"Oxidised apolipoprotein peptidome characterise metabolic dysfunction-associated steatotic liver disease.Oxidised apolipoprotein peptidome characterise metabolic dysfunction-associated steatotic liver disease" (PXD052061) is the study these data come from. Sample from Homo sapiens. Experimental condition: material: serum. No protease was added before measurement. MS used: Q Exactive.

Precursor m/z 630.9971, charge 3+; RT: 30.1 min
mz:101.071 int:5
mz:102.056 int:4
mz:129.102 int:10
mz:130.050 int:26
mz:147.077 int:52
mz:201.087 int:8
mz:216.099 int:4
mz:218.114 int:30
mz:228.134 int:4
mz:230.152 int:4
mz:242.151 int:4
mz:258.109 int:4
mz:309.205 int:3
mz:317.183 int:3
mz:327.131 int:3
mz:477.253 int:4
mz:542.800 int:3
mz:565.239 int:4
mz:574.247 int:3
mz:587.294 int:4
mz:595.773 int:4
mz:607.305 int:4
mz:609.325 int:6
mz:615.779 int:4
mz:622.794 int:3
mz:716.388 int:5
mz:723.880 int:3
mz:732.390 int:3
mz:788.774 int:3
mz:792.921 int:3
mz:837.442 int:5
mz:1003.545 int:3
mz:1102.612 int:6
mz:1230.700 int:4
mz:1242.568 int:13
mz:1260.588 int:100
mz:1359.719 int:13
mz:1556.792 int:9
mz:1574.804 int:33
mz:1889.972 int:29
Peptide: TKTAKDALSSVQESQVAQ, probability 99%
Elemental formula: C78H135N23O31; Intensity explained: 51%; Cleavages seen: 9 of 17; Species: Homo sapiens; Precursor neutral mass: 1889.969 Da
Peak annotations:
imm Q 101.071
imm E 102.056
y1-NH3 130.050
y1 147.077
y2-NH3 201.087
SQ internal 216.099
y2 218.114
VQ internal 228.134
b2 230.152
QE internal 258.109
y3 317.183
b11-H2O++ 542.800
b7 716.388
b14++ 723.880
b16++ 837.442
b10 1003.545
b11 1102.612
b13 1359.719
b15-H2O 1556.792
b15 1574.804